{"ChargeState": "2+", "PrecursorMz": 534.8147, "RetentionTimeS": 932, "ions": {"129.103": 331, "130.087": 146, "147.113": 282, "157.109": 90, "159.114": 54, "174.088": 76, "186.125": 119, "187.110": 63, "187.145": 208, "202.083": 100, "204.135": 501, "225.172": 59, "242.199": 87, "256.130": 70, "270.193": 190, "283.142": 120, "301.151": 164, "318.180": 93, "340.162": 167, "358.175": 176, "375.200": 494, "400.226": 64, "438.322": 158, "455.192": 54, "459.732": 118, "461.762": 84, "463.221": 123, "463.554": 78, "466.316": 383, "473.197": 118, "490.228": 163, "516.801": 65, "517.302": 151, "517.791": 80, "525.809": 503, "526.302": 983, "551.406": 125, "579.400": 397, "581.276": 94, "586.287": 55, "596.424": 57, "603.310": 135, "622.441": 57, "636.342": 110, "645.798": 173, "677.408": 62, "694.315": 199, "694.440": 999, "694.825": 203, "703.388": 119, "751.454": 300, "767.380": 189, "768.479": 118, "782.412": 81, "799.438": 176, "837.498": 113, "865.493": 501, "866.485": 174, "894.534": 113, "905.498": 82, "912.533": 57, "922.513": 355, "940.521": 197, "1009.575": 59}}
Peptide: RLPVLDGNGK (99%)
PTMs: none
Formula: C46H81N15O14
Monoisotopic mass: 1067.6087 Da
Mass error: +5.7 ppm
Explained intensity: 63%
Bonds covered: 8 of 9
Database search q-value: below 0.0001
Protein match: CBS domain protein/ACT domain protein (DVU_2774, Q727T0)
Taxon: Nitratidesulfovibrio vulgaris
Measured neutral mass: 1067.615 Da
Identified fragments: 526.302 is p-NH3++; 525.809 is p-H2O++; 204.135 is y2; 865.493 is b8; 375.200 is y4; 579.400 is b5; 466.316 is b4; 922.513 is b9; 129.103 is y1-H2O; 751.454 is b7; 147.113 is y1; 270.193 is b2; 358.175 is y4-NH3; 799.438 is y8; 301.151 is y3-NH3; 490.228 is y5; 438.322 is a4; 130.087 is y1-NH3; 603.310 is y6; 551.406 is a5; 186.125 is y2-H2O; 473.197 is y5-NH3; 837.498 is a8; 318.180 is y3; 242.199 is a2; 461.762 is b9++; 905.498 is b9-NH3; 782.412 is y8-NH3; 400.226 is y8++; 187.110 is y2-NH3; 677.408 is b6-NH3; 912.533 is y9; 586.287 is y6-NH3

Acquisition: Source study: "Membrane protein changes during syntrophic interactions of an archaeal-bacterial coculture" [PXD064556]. Species listed for the study: Nitratidesulfovibrio vulgaris str. Hildenborough and Methanococcus maripaludis S2. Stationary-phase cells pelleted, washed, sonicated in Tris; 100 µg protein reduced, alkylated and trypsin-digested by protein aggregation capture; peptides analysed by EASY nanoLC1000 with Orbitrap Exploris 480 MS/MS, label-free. Conditions of this sample: material: whole cells; medium: CCMA medium, anaerobic, 37 °C; time: stationary phase. The peptides result from digestion with trypsin. Spectra from Orbitrap Exploris 480, fragmentation method HCD.